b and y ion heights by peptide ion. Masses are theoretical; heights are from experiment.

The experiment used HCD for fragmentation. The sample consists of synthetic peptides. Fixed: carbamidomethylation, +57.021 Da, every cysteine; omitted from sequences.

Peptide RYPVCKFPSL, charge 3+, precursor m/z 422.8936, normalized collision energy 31
132.102 598 y1
219.134 170 y2
316.187 127 y3
320.172 999 b2
516.293 163 b4
676.324 286 b5
804.419 156 b6

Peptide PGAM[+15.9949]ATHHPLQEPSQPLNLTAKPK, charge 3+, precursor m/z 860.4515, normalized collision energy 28
155.081 41 b2
226.119 67 b3
244.166 544 y2
372.261 146 y3
410.182 152 b8(2+)
491.308 153 y9(2+)
515.250 209 b10(2+)
544.345 79 y5
579.280 351 b11(2+)
643.801 999 b12(2+)
647.380 459 y12(2+)
682.298 182 b7
692.327 165 b13(2+)
735.843 135 b14(2+)
799.873 566 b15(2+)
819.357 515 b8
880.999 411 y16(2+)
949.528 124 y17(2+)
961.963 101 b18(2+)
981.609 665 y9
1104.547 134 b21(2+)
1168.594 95 b22(2+)
1286.595 213 b12
1293.753 447 y12
1422.795 89 y13

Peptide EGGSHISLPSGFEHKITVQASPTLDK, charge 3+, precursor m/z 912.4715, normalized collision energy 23
147.113 291 y1
262.140 224 y2
468.184 436 b5
573.324 497 y5
581.268 830 b6
650.877 118 y12(2+)
660.356 209 y6
668.300 216 b7
718.334 218 b14(2+)
719.407 161 y13(2+)
731.393 198 y7
781.384 488 b8
782.381 999 b15(2+)
838.923 296 b16(2+)
859.452 396 y8
878.437 93 b9
889.447 166 b17(2+)
938.981 163 b18(2+)
958.520 195 y9
965.469 89 b10
978.015 718 y18(2+)
1003.010 151 b19(2+)
1034.557 190 y19(2+)
1038.529 132 b20(2+)
1059.568 629 y10
1078.073 690 y20(2+)
1082.045 105 b21(2+)
1134.615 239 y21(2+)
1172.652 600 y11
1300.747 97 y12

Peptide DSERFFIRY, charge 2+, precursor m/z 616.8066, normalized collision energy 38
182.081 152 y1
203.066 222 b2
332.109 62 b3
338.182 242 y2
391.677 36 b6(2+)
451.256 464 y6(2+)
451.266 464 y3
488.210 280 b4
515.777 49 y7(2+)
526.270 351 b8(2+)
559.293 999 y8(2+)
598.335 524 y4
635.278 298 b5
745.403 811 y5
782.347 775 b6
895.431 376 b7

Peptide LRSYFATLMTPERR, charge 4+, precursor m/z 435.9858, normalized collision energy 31
166.114 77 y2(2+)
175.119 454 y1
270.192 85 b2
279.161 181 y4(2+)
329.685 205 y5(2+)
331.220 212 y2
334.182 16 b5(2+)
335.183 18 y8(3+)
357.224 163 b3
395.205 624 y6(2+)
451.747 601 y7(2+)
502.271 999 y8(2+)
520.288 782 b4
537.790 559 y9(2+)
557.315 151 y4
611.324 40 y10(2+)
641.337 126 b11(2+)
658.363 141 y5
667.356 427 b5
738.393 170 b6
789.404 46 y6
839.441 39 b7
1003.535 49 y8

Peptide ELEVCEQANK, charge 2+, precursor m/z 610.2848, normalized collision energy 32
147.113 115 y1
243.134 285 b2
261.156 195 y2
332.193 214 y3
372.177 214 b3
375.166 72 y6(2+)
424.700 45 y7(2+)
460.251 232 y4
471.245 23 b4
545.763 10 y9(2+)
589.294 312 y5
631.276 13 b5
749.325 999 y6
848.393 482 y7
959.414 107 b8
977.436 423 y8

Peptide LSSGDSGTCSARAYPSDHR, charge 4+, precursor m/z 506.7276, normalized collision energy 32
156.593 26 y2(2+)
175.119 123 y1
201.123 220 b2
306.148 249 y5(2+)
312.178 999 y2
427.205 63 y3
440.535 35 y11(3+)
474.218 67 y12(3+)
493.225 80 y13(3+)
514.237 123 y4
522.236 43 y14(3+)
536.768 66 y9(2+)
580.284 411 y10(2+)
611.290 541 y5
660.299 498 y11(2+)
710.823 164 y12(2+)
739.334 408 y13(2+)
774.353 101 y6
782.850 391 y14(2+)
840.363 156 y15(2+)
868.874 239 y16(2+)

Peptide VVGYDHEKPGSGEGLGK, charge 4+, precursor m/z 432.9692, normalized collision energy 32
147.113 176 y1
199.144 150 b2
204.134 329 y2
317.218 37 y3
324.172 12 y7(2+)
374.240 156 y4
399.207 183 y12(3+)
401.209 320 y9(2+)
437.549 217 y13(3+)
465.256 41 y10(2+)
491.904 140 y14(3+)
503.282 30 y5
510.911 999 y15(3+)
528.255 31 b16(3+)
529.777 47 y11(2+)
534.256 18 b5
543.934 289 y16(3+)
560.304 94 y6
598.307 303 y12(2+)
647.336 158 y7
655.820 255 y13(2+)
704.357 191 y8
737.352 70 y14(2+)
765.863 258 y15(2+)
801.410 390 y9
929.505 75 y10
1058.548 39 y11

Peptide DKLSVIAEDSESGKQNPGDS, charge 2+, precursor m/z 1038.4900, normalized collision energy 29
244.129 145 b2
357.213 289 b3
375.151 999 y4
444.245 148 b4
489.194 196 y5
543.314 343 b5
617.253 76 y6
656.398 345 b6
727.435 193 b7
745.348 71 y7
802.369 128 y8
851.418 170 b16(2+)
856.477 116 b8
889.401 192 y9
899.945 47 b17(2+)
928.455 85 b18(2+)
971.504 141 b9
980.977 101 y19(2+)
985.969 386 b19(2+)
1018.444 74 y10
1105.476 225 y11
1187.579 108 b11
1220.503 167 y12
1349.545 225 y13
1420.582 437 y14
1459.728 87 b14
1533.666 241 y15
1587.786 71 b15
1632.735 60 y16
1701.829 225 b16
1719.767 83 y17

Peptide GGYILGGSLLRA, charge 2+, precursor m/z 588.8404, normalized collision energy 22
246.156 56 y2
278.114 243 b3
359.240 37 y3
391.198 415 b4
393.745 7 y8(2+)
450.287 51 y9(2+)
472.324 33 y4
504.282 354 b5
531.819 29 y10(2+)
544.317 90 b11(2+)
559.356 41 y5
561.303 90 b6
616.378 181 y6
618.325 26 b7
673.399 999 y7
705.357 17 b8
786.483 569 y8
818.441 14 b9
899.567 67 y9
931.525 20 b10

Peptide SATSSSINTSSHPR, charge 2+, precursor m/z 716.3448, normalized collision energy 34
159.076 452 b2
260.124 180 b3
272.172 541 y2
543.270 151 y10(2+)
583.295 285 y5
586.786 246 y11(2+)
637.310 309 y12(2+)
684.342 328 y6
798.385 999 y7
911.469 409 y8
998.501 474 y9
1085.533 500 y10
1172.565 419 y11

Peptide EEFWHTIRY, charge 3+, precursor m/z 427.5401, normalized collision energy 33
182.081 50 y1
259.092 14 b2
338.182 105 y2
345.190 862 y5(2+)
438.230 384 y6(2+)
451.266 219 y3
472.219 9 b7(2+)
511.764 145 y7(2+)
552.314 999 y4
576.285 20 y8(2+)
689.373 850 y5
875.452 79 y6

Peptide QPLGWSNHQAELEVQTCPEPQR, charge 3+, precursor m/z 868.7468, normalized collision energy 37
175.119 530 y1
226.119 353 b2
339.203 82 b3
400.230 999 y3
460.722 127 b8(2+)
529.273 55 y4
626.326 860 y5
786.356 467 y6
887.404 583 y7
911.431 114 y15(2+)
920.437 111 b8
1015.463 457 y8
1114.531 339 y9
1243.574 184 y10
1356.658 113 y11
1485.700 83 y12
1556.737 113 y13

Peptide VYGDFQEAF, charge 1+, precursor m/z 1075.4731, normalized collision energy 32
166.086 448 y1
237.123 265 y2
263.139 816 b2
320.160 244 b3
366.166 67 y3
435.187 999 b4
494.225 93 y4
582.256 291 b5
710.314 203 b6
839.357 151 b7
910.394 40 b8